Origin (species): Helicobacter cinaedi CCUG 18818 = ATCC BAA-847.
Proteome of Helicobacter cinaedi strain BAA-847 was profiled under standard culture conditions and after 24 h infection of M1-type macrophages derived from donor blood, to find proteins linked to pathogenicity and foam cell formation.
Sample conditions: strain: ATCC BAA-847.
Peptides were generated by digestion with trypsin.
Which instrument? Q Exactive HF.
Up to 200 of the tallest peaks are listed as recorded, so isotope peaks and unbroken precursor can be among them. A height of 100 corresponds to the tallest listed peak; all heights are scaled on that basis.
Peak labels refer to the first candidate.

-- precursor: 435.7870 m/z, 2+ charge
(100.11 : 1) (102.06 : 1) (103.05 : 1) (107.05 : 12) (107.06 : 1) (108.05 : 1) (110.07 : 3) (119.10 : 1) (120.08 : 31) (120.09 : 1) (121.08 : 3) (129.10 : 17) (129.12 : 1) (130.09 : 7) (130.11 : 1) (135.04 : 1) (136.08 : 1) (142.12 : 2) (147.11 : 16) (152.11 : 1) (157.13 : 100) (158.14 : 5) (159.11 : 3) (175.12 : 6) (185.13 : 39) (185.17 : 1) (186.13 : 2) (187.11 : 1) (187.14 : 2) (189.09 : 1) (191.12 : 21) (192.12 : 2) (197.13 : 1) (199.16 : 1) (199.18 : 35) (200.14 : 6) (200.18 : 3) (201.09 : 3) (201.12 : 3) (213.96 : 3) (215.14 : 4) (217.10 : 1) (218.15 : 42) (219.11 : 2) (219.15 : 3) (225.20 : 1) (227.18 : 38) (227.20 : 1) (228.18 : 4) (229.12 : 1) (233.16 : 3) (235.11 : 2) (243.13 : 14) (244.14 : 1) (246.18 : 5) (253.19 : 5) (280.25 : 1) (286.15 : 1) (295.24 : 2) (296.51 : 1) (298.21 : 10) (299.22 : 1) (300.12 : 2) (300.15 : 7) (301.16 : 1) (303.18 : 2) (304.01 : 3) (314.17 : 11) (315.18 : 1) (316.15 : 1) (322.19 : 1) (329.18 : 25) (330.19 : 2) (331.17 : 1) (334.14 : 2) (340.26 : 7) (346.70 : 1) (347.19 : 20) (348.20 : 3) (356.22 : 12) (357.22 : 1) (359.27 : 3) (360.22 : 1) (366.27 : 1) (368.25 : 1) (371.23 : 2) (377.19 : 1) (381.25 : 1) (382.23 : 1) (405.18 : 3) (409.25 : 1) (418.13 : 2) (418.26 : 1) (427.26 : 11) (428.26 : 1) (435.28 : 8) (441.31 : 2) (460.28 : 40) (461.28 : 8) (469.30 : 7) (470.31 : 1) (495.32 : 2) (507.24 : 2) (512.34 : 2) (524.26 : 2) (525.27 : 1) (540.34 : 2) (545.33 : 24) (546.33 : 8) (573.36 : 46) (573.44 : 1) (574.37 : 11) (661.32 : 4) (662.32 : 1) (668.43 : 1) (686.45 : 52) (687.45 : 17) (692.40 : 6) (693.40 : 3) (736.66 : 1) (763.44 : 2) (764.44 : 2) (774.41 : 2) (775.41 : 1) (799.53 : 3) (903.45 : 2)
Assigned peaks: y(1) 147.11, y(2) 218.15, y(3) 347.19, y(4) 460.28, y(5) 573.36, y(6) 686.45, y(7) 799.53, b(2) 185.13, b(3) 298.21, y(1)-H2O 129.10, y(1)-NH3 130.09, y(2)-H2O 200.14, y(2)-NH3 201.12, y(3)-H2O 329.18, y(6)-H2O 668.43, a(2) 157.13, int LL-CO 199.18, int EA 201.09, int LE-CO 215.14, int LL 227.18, int LE 243.13, int LEA 314.17, int LLL 340.26, int LLE 356.22, int LLEA 427.26, int LLLE 469.30, imm. E 102.06, y(1)-H2O M+1 130.11, a(2) M+1 158.14, b(2) M+1 186.13, int LL-CO M+1 200.18, y(2) M+1 219.15, int LL M+1 228.18, int LE M+1 244.14, b(3) M+1 299.22, int LEA M+1 315.18, y(3)-H2O M+1 330.19, y(3) M+1 348.20, int LLE M+1 357.22, int LLEA M+1 428.26, y(4) M+1 461.28, int LLLE M+1 470.31, y(5) M+1 574.37, y(6) M+1 687.45
Leading candidate: ALLLLEAK (prob. 99%)
PTMs: none | Chemical formula: C41H75N9O11 | Bond coverage: 7 of 7 | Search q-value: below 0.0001 | Protein match: Lipoprotein (yaeC, A0AAI8QHT6) | Protein positions: 150-157 | Taxon: Helicobacter cinaedi